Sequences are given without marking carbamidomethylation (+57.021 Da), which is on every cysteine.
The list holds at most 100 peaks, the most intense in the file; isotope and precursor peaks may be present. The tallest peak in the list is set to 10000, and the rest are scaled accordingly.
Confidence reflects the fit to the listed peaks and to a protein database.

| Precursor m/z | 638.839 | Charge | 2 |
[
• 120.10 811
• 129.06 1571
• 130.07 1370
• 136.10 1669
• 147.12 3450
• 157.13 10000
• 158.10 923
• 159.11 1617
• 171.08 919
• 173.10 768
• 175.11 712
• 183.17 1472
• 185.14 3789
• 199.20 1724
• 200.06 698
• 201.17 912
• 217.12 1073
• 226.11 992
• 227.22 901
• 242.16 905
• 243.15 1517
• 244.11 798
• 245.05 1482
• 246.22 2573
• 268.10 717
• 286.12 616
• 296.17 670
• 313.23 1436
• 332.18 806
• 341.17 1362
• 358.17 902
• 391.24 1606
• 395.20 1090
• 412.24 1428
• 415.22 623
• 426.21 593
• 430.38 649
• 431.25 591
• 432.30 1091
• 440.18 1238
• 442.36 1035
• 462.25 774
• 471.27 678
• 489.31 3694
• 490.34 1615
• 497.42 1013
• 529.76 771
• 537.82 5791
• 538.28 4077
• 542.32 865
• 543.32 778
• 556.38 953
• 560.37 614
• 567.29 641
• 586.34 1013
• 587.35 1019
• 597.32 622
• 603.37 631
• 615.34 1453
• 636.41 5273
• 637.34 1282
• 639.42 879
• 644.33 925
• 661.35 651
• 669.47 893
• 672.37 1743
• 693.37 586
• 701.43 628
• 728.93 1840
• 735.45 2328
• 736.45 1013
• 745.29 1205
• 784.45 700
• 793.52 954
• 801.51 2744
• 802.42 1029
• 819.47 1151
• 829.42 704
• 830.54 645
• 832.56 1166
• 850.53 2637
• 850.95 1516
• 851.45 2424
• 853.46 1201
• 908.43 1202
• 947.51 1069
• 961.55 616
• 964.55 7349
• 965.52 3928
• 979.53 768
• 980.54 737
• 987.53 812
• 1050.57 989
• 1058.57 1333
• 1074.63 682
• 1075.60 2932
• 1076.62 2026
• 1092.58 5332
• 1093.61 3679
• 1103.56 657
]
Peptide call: AIQNDVFGWVK
Confidence in the match: firm
Elemental formula: C60H89N15O16
Monoisotopic mass: 1275.6612 Da
Bonds covered: 10 of 10
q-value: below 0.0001
Protein: Acylphosphatase (Nmar_0103, A9A142)
Location: 27-37
Species: Nitrosopumilus maritimus
Measured neutral mass: 1275.663 Da
Order not fixed by the main ion series: none
Marked peaks: imm. F 120.10, y1 147.12, a2 157.13, imm. W 159.11, b2 185.14, y2 246.22, b3-NH3 296.17, b3 313.23, y3-NH3 415.22, y3 432.30, y4-H2O 471.27, y4 489.31, y4 iso1 490.34, y9-H2O(2+) 537.82, b5 542.32, y10(2+) 603.37, y5 636.41, y5 iso1 637.34, y6 735.45, y6 iso1 736.45, y7 850.53, y8-NH3 947.51, y8 964.55, y8 iso1 965.52, y9-H2O 1074.63, y9-NH3 1075.60, y9-NH3 iso1 1076.62, y9 1092.58, y9 iso1 1093.61

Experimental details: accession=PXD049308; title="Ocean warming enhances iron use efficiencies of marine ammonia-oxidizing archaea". The origin of the sample is Nitrosopumilus maritimus SCM1. Recorded for this sample: strain: SCM1; material: whole cells; medium: trace metal clean medium with 1 mM ammonia. Digestion of the proteins employed trypsin. The mass spectrometer was Orbitrap Fusion. Fragment m/z values are accurate only to about 0.5.